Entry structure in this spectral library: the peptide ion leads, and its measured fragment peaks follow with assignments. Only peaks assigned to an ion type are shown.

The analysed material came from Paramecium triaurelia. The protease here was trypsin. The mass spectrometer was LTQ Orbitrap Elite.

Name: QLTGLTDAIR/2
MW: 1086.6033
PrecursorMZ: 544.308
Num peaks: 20
159.076 25 TG internal
175.118 82 y1
214.154 298 a2
224.137 102 b2-H2O
242.149 110 b2
272.161 21 LTG internal
288.201 27 y2
326.169 76 b3-NH3
343.197 41 b3
359.239 115 y3
383.191 126 b4-NH3
414.732 42 y8-H2O++
474.267 122 y4
535.302 770 precursor-H2O++
575.314 579 y5
688.398 175 y6
728.384 255 y7-NH3
745.410 576 y7
828.455 81 y8-H2O
846.467 999 y8
Probability: 0.99

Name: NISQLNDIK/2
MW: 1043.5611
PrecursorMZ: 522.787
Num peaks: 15
147.113 71 y1
200.139 999 a2
211.108 18 b2-NH3
216.098 57 SQ internal
260.196 98 y2
315.165 23 b3
329.182 29 ISQ internal
343.161 44 LND internal
375.224 31 y3
489.266 69 y4
602.352 97 y5
713.385 28 y6-NH3
730.409 62 y6
800.414 35 y7-NH3
817.441 727 y7
Probability: 0.99

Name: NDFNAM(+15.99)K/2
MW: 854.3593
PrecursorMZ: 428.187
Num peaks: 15
120.080 306 imm. F
202.081 557 a2
213.052 100 b2-NH3
276.136 58 y2-H2O
294.148 363 y2
333.123 219 NAM(+15.99) internal
365.185 554 y3
377.149 174 b3
448.186 58 DFNA internal
462.202 224 y4-NH3
479.229 999 y4
626.298 881 y5
677.327 312 y6-CH4SO
723.312 64 y6-H2O
741.325 430 y6
Probability: 0.99